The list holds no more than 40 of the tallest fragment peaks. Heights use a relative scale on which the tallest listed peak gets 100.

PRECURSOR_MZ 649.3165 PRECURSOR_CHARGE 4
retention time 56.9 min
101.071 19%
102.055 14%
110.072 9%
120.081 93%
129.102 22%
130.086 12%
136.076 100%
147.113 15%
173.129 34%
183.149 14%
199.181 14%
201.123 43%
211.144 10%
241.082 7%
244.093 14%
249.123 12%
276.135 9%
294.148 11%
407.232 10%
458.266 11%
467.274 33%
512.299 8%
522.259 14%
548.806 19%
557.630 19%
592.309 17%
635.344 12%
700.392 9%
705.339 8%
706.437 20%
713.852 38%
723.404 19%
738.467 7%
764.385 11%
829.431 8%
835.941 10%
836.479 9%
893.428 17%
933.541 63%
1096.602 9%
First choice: KFVHLLDQSDQDFQEELDLM(ox)K
Estimated probability: 99%
Mass error: -0.0 ppm | Bond coverage: 11 of 20 | Protein match: Ras GTPase-activating-like protein IQGAP1 (Iqgap1, Q9JKF1) | Position in protein: 871-891 | Protein's organism: Mus musculus | Residues the ladder does not order: K1-H4, D7-D10, Q11-D12, F13-Q14
Labelled peaks:
immonium Q: 101.07
immonium E: 102.06
immonium H: 110.07
immonium F: 120.08
y_1-H2O: 129.10
y_1-NH3: 130.09
y_1: 147.11
y_2: 294.15
y_3: 407.23
b_4: 512.30
y_4: 522.26
b_10^2: 592.31
y_5: 635.34
y_6-CH4SO: 700.39
b_12-NH3^2: 705.34
b_12^2: 713.85
b_6: 738.47
y_6: 764.39
y_7-CH4SO: 829.43
y_7: 893.43

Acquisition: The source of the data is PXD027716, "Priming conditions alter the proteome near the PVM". Biological source: Mus musculus. Sample conditions: strain: T. gondii ME49 expressing GFP and luciferase; material: bone marrow-derived dendritic cells; treatment: Toxoplasma gondii infection; time: 2 h post-infection. Digestion of the proteins employed trypsin. Spectra were recorded on Q Exactive HF using HCD fragmentation.